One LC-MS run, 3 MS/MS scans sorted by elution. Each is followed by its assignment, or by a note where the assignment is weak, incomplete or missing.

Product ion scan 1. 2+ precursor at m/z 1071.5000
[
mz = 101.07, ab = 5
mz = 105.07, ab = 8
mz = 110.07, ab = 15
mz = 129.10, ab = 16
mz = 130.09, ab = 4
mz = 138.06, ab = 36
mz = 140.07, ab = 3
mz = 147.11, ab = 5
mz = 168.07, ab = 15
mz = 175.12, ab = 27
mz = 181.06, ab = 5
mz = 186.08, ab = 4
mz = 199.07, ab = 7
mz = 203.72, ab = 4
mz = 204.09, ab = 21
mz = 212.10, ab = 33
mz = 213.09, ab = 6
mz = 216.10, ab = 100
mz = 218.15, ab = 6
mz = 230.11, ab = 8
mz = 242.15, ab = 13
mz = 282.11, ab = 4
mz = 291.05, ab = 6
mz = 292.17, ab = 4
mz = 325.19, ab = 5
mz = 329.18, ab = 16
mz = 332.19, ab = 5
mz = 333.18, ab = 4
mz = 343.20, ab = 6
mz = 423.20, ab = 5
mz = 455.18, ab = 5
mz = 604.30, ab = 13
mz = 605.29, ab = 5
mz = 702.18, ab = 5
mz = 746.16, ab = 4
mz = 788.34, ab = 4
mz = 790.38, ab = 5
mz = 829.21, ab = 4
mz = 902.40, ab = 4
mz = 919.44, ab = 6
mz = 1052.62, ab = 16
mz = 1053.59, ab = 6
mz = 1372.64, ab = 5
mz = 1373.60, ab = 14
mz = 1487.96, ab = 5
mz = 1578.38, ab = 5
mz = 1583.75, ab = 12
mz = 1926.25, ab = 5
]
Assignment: SQIQ[Deamidated]TPNPNQDQWSGQNAK (0.45); or SQIQTPNPNQDQWSGQNAK at M+1 (0.35)
Neutral mass: 2140.985 Da
Peak assignments (top candidate):
[
mz = 101.07, ab = 5, id = Q immonium
mz = 105.07, ab = 8, id = ?
mz = 110.07, ab = 15, id = ?
mz = 129.10, ab = 16, id = y1-18
mz = 130.09, ab = 4, id = y1-17
mz = 138.06, ab = 36, id = ?
mz = 140.07, ab = 3, id = ?
mz = 147.11, ab = 5, id = y1
mz = 168.07, ab = 15, id = ?
mz = 175.12, ab = 27, id = ?
mz = 181.06, ab = 5, id = ?
mz = 186.08, ab = 4, id = ?
mz = 199.07, ab = 7, id = b2-17
mz = 203.72, ab = 4, id = ?
mz = 204.09, ab = 21, id = ?
mz = 212.10, ab = 33, id = ?
mz = 213.09, ab = 6, id = ?
mz = 216.10, ab = 100, id = b2
mz = 218.15, ab = 6, id = y2
mz = 230.11, ab = 8, id = ?
mz = 242.15, ab = 13, id = ?
mz = 282.11, ab = 4, id = ?
mz = 291.05, ab = 6, id = ?
mz = 292.17, ab = 4, id = ?
mz = 325.19, ab = 5, id = ?
mz = 329.18, ab = 16, id = b3
mz = 332.19, ab = 5, id = y3
mz = 333.18, ab = 4, id = ?
mz = 343.20, ab = 6, id = ?
mz = 423.20, ab = 5, id = internal PNPN
mz = 455.18, ab = 5, id = ?
mz = 604.30, ab = 13, id = y6
mz = 605.29, ab = 5, id = ?
mz = 702.18, ab = 5, id = ?
mz = 746.16, ab = 4, id = ?
mz = 788.34, ab = 4, id = ?
mz = 790.38, ab = 5, id = y7
mz = 829.21, ab = 4, id = ?
mz = 902.40, ab = 4, id = ?
mz = 919.44, ab = 6, id = ?
mz = 1052.62, ab = 16, id = ?
mz = 1053.59, ab = 6, id = ?
mz = 1372.64, ab = 5, id = y12
mz = 1373.60, ab = 14, id = ?
mz = 1487.96, ab = 5, id = ?
mz = 1578.38, ab = 5, id = ?
mz = 1583.75, ab = 12, id = y14
mz = 1926.25, ab = 5, id = ?
]

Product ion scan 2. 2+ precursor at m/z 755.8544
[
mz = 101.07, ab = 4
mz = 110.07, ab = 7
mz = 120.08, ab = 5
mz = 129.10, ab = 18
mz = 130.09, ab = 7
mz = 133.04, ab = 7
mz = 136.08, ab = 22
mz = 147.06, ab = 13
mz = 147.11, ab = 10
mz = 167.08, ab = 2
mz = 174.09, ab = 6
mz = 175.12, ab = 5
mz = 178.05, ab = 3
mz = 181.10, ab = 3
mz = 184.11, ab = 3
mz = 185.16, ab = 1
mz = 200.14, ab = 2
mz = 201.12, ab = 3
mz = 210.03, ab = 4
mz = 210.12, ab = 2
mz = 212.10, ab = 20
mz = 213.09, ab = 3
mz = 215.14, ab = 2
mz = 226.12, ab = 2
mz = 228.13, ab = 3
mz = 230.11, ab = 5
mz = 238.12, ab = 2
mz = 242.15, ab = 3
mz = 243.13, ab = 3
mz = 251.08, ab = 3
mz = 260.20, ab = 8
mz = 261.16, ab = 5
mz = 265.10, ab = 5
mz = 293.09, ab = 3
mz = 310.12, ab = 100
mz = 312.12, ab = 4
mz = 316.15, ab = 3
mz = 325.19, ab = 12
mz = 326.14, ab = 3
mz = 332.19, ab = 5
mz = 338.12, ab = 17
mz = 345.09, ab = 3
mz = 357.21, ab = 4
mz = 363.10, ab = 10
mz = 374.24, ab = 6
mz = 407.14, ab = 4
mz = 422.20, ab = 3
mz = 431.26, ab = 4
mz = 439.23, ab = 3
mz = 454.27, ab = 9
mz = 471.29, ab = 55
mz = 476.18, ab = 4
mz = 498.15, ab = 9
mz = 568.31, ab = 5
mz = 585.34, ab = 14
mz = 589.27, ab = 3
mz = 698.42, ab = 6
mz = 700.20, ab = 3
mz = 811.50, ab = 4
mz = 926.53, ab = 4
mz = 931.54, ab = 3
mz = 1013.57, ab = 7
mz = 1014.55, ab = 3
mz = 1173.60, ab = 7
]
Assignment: [Carbamyl]-MYC[Carbamidomethyl]SDLLNPNLK (0.99)
Intensity explained: 78%
Neutral mass: 1509.694 Da
Peak assignments:
[
mz = 101.07, ab = 4, id = ?
mz = 110.07, ab = 7, id = ?
mz = 120.08, ab = 5, id = ?
mz = 129.10, ab = 18, id = y1-18
mz = 130.09, ab = 7, id = y1-17
mz = 133.04, ab = 7, id = C(cam) immonium
mz = 136.08, ab = 22, id = Y immonium
mz = 147.06, ab = 13, id = a1
mz = 147.11, ab = 10, id = y1
mz = 167.08, ab = 2, id = ?
mz = 174.09, ab = 6, id = ?
mz = 175.12, ab = 5, id = ?
mz = 178.05, ab = 3, id = ?
mz = 181.10, ab = 3, id = ?
mz = 184.11, ab = 3, id = internal NP-28
mz = 185.16, ab = 1, id = ?
mz = 200.14, ab = 2, id = internal LN-28
mz = 201.12, ab = 3, id = ?
mz = 210.03, ab = 4, id = ?
mz = 210.12, ab = 2, id = ?
mz = 212.10, ab = 20, id = internal NP
mz = 213.09, ab = 3, id = ?
mz = 215.14, ab = 2, id = ?
mz = 226.12, ab = 2, id = ?
mz = 228.13, ab = 3, id = internal LN
mz = 230.11, ab = 5, id = ?
mz = 238.12, ab = 2, id = ?
mz = 242.15, ab = 3, id = ?
mz = 243.13, ab = 3, id = ?
mz = 251.08, ab = 3, id = ?
mz = 260.20, ab = 8, id = y2
mz = 261.16, ab = 5, id = ?
mz = 265.10, ab = 5, id = ?
mz = 293.09, ab = 3, id = ?
mz = 310.12, ab = 100, id = a2
mz = 312.12, ab = 4, id = ?
mz = 316.15, ab = 3, id = internal SDL
mz = 325.19, ab = 12, id = internal LNP
mz = 326.14, ab = 3, id = internal NPN
mz = 332.19, ab = 5, id = ?
mz = 338.12, ab = 17, id = b2
mz = 345.09, ab = 3, id = internal C[Carbamidomethyl]SD-18
mz = 357.21, ab = 4, id = y3-17
mz = 363.10, ab = 10, id = internal C[Carbamidomethyl]SD
mz = 374.24, ab = 6, id = y3
mz = 407.14, ab = 4, id = ?
mz = 422.20, ab = 3, id = ?
mz = 431.26, ab = 4, id = ?
mz = 439.23, ab = 3, id = internal LNPN
mz = 454.27, ab = 9, id = y4-17
mz = 471.29, ab = 55, id = y4
mz = 476.18, ab = 4, id = internal C[Carbamidomethyl]SDL
mz = 498.15, ab = 9, id = b3
mz = 568.31, ab = 5, id = y5-17
mz = 585.34, ab = 14, id = y5
mz = 589.27, ab = 3, id = ?
mz = 698.42, ab = 6, id = y6
mz = 700.20, ab = 3, id = b5
mz = 811.50, ab = 4, id = y7
mz = 926.53, ab = 4, id = y8
mz = 931.54, ab = 3, id = ?
mz = 1013.57, ab = 7, id = y9
mz = 1014.55, ab = 3, id = ?
mz = 1173.60, ab = 7, id = y10
]

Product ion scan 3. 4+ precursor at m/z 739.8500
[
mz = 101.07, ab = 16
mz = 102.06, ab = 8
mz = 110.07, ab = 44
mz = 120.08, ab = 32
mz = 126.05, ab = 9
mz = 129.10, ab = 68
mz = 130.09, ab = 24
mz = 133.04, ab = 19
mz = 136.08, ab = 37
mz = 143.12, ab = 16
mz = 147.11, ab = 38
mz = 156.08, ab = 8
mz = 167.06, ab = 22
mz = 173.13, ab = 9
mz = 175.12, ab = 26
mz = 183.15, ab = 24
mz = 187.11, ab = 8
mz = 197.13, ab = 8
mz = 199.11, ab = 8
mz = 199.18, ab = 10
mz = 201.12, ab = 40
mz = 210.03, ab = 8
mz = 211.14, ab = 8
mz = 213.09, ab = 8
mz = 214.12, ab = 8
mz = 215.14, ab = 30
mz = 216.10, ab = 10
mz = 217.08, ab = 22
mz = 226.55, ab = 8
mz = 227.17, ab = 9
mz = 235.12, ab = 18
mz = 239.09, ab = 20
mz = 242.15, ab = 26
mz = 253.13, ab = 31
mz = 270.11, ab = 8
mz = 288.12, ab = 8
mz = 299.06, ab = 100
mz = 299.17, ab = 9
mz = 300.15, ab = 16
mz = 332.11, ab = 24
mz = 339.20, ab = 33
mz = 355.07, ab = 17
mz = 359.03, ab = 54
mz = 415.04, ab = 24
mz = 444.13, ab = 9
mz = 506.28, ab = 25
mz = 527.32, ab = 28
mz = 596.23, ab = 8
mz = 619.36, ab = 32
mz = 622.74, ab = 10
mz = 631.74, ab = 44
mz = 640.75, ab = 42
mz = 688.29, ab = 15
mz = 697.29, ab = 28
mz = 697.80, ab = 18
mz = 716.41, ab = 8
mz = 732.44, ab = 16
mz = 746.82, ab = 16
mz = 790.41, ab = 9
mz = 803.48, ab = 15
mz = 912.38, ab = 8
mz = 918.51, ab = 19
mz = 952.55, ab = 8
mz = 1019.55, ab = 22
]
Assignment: ENNHC[Carbamidomethyl]HVAC[Carbamidomethyl]SALVTDDLTDAIIC[Carbamidomethyl]AKK at M+1 (0.90)
Intensity explained: 43%
Neutral mass: 2955.371 Da (M+1 peak)
Peak assignments:
[
mz = 101.07, ab = 16, id = ?
mz = 102.06, ab = 8, id = a1
mz = 110.07, ab = 44, id = H immonium
mz = 120.08, ab = 32, id = ?
mz = 126.05, ab = 9, id = ?
mz = 129.10, ab = 68, id = y1-18
mz = 130.09, ab = 24, id = y1-17
mz = 133.04, ab = 19, id = C(cam) immonium
mz = 136.08, ab = 37, id = ?
mz = 143.12, ab = 16, id = ?
mz = 147.11, ab = 38, id = y1
mz = 156.08, ab = 8, id = ?
mz = 167.06, ab = 22, id = ?
mz = 173.13, ab = 9, id = ?
mz = 175.12, ab = 26, id = ?
mz = 183.15, ab = 24, id = ?
mz = 187.11, ab = 8, id = ?
mz = 197.13, ab = 8, id = ?
mz = 199.11, ab = 8, id = ?
mz = 199.18, ab = 10, id = ?
mz = 201.12, ab = 40, id = ?
mz = 210.03, ab = 8, id = ?
mz = 211.14, ab = 8, id = ?
mz = 213.09, ab = 8, id = ?
mz = 214.12, ab = 8, id = ?
mz = 215.14, ab = 30, id = ?
mz = 216.10, ab = 10, id = a2
mz = 217.08, ab = 22, id = ?
mz = 226.55, ab = 8, id = ?
mz = 227.17, ab = 9, id = ?
mz = 235.12, ab = 18, id = ?
mz = 239.09, ab = 20, id = b4-18^2
mz = 242.15, ab = 26, id = ?
mz = 253.13, ab = 31, id = ?
mz = 270.11, ab = 8, id = internal TDA-18
mz = 288.12, ab = 8, id = internal TDA
mz = 299.06, ab = 100, id = ?
mz = 299.17, ab = 9, id = ?
mz = 300.15, ab = 16, id = internal DAI
mz = 332.11, ab = 24, id = internal TDD
mz = 339.20, ab = 33, id = ?
mz = 355.07, ab = 17, id = ?
mz = 359.03, ab = 54, id = ?
mz = 415.04, ab = 24, id = ?
mz = 444.13, ab = 9, id = ?
mz = 506.28, ab = 25, id = y4
mz = 527.32, ab = 28, id = ?
mz = 596.23, ab = 8, id = b10-18^2
mz = 619.36, ab = 32, id = y5
mz = 622.74, ab = 10, id = ?
mz = 631.74, ab = 44, id = b11-18^2
mz = 640.75, ab = 42, id = b11^2
mz = 688.29, ab = 15, id = b12-18^2
mz = 697.29, ab = 28, id = b12^2
mz = 697.80, ab = 18, id = ?
mz = 716.41, ab = 8, id = ?
mz = 732.44, ab = 16, id = y6
mz = 746.82, ab = 16, id = b13^2
mz = 790.41, ab = 9, id = ?
mz = 803.48, ab = 15, id = y7
mz = 912.38, ab = 8, id = b16^2
mz = 918.51, ab = 19, id = y8
mz = 952.55, ab = 8, id = ?
mz = 1019.55, ab = 22, id = y9
]

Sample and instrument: This sample is of Homo sapiens origin. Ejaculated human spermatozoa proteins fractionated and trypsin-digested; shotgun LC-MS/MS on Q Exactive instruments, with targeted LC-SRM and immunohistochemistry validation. The sample: material: ejaculated spermatozoa. Proteolytic enzyme: trypsin. Ion dissociation was performed by HCD.